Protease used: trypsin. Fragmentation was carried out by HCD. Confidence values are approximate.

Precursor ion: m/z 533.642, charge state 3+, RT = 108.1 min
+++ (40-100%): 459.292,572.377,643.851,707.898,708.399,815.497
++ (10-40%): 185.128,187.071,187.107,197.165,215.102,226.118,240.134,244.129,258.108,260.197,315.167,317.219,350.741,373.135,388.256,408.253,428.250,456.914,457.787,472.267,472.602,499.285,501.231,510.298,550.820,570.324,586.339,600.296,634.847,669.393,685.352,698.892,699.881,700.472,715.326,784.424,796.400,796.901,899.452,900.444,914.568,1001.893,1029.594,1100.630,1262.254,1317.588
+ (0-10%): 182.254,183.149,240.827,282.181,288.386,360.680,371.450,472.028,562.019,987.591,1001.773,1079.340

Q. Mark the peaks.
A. y2 +LK at 260.197, y3 +G at 317.219, y4 +A at 388.256, y5 +A at 459.292, y6 +L at 572.377, y7 +K at 700.472, y7^2+ at 350.741, y8 +D at 815.497, y8^2+ at 408.253, y9 +V at 914.568, y9^2+ at 457.787, y10 +D at 1029.594, y11 +A at 1100.630, y11^2+ at 550.820, y12^2+ +A at 586.339, y13^2+ +D at 643.851, y14^2+ +K at 707.898, y14^3+ at 472.267, b2 +AL at 185.128, b4 +KD at 428.250, b5 +A at 499.285, b6 +A at 570.324, b7 +D at 685.352, b8 +V at 784.424, b9 +D at 899.452, y13-H2O^2+ at 634.847, y14-H2O^2+ at 698.892, DA internal at 187.071, DV-CO internal at 187.107, DV internal at 215.102, KD internal at 244.129, DAA internal at 258.108, KDA internal at 315.167, DAAD internal at 373.135, y14^3+ iso1 at 472.602, y14^2+ iso1 at 708.399

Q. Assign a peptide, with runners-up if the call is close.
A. ALKDAADVDKLAAGLK
ID confidence: near certain